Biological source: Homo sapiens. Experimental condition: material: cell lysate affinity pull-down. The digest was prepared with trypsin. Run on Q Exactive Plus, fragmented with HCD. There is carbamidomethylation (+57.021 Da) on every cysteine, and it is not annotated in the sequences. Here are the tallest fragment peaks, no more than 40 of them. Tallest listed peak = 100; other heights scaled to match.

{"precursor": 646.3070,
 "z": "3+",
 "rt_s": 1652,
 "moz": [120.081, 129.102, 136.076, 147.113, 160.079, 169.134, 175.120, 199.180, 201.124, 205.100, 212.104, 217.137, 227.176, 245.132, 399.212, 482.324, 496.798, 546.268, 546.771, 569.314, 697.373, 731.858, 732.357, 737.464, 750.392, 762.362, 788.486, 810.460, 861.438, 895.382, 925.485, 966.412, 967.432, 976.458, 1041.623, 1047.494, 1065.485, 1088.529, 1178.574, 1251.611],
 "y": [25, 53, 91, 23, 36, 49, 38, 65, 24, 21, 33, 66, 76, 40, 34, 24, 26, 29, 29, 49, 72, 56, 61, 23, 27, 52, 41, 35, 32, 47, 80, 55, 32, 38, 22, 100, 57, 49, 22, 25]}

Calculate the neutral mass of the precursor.
First m/z − 1.00728, then × 3: 1935.899 Da.

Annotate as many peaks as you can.
175.120: y1, 399.212: y3, 569.314: y5, 697.373: y6, 810.460: y7, 925.485: y8, 1251.611: y10, 731.858: y12^2, 205.100: a2, 136.076: imm. Y, 732.357: y12^2 isotope

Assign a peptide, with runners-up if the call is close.
1) MTQNPNYYN(deam)LQGISHR: near certain, 98%

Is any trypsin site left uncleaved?
None were missed.

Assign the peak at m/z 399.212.
The m/z 399.212 peak is y3, meaning the last 3 residues (SHR), charge 1+.